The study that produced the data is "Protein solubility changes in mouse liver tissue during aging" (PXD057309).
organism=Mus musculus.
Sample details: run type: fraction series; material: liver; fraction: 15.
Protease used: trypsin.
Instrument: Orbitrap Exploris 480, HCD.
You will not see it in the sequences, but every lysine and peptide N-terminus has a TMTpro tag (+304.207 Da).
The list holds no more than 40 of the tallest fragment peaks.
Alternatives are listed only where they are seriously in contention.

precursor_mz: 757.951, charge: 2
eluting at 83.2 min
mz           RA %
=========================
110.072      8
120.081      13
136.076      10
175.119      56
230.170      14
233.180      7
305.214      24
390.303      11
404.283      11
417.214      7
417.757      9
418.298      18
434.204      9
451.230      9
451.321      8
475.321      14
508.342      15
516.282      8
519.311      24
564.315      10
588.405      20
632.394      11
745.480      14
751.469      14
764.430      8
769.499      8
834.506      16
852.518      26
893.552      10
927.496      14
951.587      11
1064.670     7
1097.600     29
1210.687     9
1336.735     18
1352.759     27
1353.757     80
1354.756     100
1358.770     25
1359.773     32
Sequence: LGIYTVLFER
Conf.: secure, 99%
Other possibilities: none
Matched intensity: 42%
Bond coverage: 8 of 9
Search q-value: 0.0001
Species: Mus musculus
Neutral mass: 1513.887 Da
Residues the ladder does not order: F8-E9
What each peak is: 120.081 = immonium F | 136.076 = immonium Y | 175.119 = y(1) | 305.214 = intact tag | 390.303 = a(1) | 418.298 = b(1) | 434.204 = y(3)-NH3 | 451.230 = y(3) | 475.321 = b(2) | 564.315 = y(4) | 588.405 = b(3) | 751.469 = b(4) | 764.430 = y(6) | 834.506 = b(5)-H2O | 852.518 = b(5) | 927.496 = y(7) | 951.587 = b(6) | 1064.670 = b(7) | 1097.600 = y(9)